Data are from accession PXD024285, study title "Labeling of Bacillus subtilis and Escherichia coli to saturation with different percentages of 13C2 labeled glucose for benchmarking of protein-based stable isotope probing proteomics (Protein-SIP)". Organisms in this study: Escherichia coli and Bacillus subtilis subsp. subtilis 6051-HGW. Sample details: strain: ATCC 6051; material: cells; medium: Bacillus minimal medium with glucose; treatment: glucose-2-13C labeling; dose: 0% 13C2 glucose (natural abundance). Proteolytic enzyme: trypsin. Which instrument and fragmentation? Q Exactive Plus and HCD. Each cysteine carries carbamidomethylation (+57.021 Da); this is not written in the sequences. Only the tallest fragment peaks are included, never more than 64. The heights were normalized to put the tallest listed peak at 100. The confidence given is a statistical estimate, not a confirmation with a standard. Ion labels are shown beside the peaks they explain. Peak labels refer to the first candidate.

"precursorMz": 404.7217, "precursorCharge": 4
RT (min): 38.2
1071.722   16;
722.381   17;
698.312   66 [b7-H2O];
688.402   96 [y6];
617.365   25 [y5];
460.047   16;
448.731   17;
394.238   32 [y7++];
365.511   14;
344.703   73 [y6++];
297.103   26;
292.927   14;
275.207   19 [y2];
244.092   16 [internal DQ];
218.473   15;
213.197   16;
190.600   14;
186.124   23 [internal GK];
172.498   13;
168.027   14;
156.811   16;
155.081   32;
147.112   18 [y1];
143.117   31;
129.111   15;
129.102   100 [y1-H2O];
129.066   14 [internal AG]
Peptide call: EAGKTNDLVADQVKK (prob. 0.90)
Elemental formula: C68H118N20O25 | Monoisotopic mass: 1614.8577 Da | Backbone bonds with an ion: 5 of 14 | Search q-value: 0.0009 | Protein match: Triosephosphate isomerase (tpiA, P27876) | Location: 135-149 | Taxon: Bacillus subtilis | Neutral mass: 1614.858 Da | Stretches of unproven order: E1-L8, D11-V13